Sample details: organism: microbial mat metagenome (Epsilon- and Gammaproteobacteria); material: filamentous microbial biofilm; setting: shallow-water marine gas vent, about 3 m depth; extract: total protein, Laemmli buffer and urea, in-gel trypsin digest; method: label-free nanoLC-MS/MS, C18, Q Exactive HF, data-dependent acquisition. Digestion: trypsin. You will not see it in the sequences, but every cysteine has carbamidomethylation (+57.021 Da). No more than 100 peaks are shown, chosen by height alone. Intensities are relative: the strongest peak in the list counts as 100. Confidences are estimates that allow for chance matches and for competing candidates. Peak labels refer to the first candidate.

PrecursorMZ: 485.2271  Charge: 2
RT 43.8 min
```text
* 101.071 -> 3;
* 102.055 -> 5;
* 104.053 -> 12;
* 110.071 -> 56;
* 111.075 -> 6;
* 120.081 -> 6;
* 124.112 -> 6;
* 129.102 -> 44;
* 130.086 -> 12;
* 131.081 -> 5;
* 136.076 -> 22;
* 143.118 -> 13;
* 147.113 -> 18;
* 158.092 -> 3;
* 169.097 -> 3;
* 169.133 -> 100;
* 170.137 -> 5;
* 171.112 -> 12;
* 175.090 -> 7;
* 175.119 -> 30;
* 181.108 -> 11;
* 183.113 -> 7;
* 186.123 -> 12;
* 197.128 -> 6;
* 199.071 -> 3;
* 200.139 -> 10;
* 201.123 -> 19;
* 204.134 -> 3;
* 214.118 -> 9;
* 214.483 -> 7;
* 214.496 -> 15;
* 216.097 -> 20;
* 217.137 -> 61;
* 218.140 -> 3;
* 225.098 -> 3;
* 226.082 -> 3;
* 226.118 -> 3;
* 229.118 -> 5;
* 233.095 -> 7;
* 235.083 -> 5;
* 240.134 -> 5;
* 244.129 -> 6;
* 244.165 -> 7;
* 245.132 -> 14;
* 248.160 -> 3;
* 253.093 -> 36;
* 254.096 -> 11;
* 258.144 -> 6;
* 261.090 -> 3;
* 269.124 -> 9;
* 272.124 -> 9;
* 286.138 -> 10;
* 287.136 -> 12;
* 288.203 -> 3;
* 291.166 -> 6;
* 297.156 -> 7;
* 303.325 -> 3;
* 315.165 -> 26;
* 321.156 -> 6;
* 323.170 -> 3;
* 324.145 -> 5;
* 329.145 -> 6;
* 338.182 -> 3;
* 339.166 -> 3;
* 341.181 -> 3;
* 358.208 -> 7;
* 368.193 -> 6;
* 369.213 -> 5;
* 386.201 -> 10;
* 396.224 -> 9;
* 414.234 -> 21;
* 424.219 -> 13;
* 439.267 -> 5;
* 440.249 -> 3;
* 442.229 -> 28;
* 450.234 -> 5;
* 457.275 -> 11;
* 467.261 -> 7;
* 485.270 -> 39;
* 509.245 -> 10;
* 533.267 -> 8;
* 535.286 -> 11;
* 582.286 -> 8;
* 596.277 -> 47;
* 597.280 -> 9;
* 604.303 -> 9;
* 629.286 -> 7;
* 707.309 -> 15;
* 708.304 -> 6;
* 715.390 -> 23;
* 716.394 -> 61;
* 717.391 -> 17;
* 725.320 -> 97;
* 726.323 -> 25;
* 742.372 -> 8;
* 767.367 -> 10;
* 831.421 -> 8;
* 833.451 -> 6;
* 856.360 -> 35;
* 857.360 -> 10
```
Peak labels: [(102.055, "immonium E"), (104.053, "immonium M"), (136.076, "immonium Y"), (158.092, "y1-NH3"), (175.119, "y1"), (217.137, "a2"), (218.140, "a2 iso1"), (245.132, "b2"), (321.156, "y2-NH3"), (338.182, "y2"), (509.245, "y4"), (596.277, "y5"), (597.280, "y5 iso1"), (707.309, "y6-H2O"), (725.320, "y6"), (726.323, "y6 iso1"), (856.360, "y7"), (857.360, "y7 iso1")]
Proposed peptide: LMESGNYR
Certainty: firm
Elemental formula: C40H64N12O14S; Theoretical neutral mass: 968.4386 Da; Precursor error: +1.1 ppm; Matched intensity: 29%; Backbone bonds with an ion: 6 of 7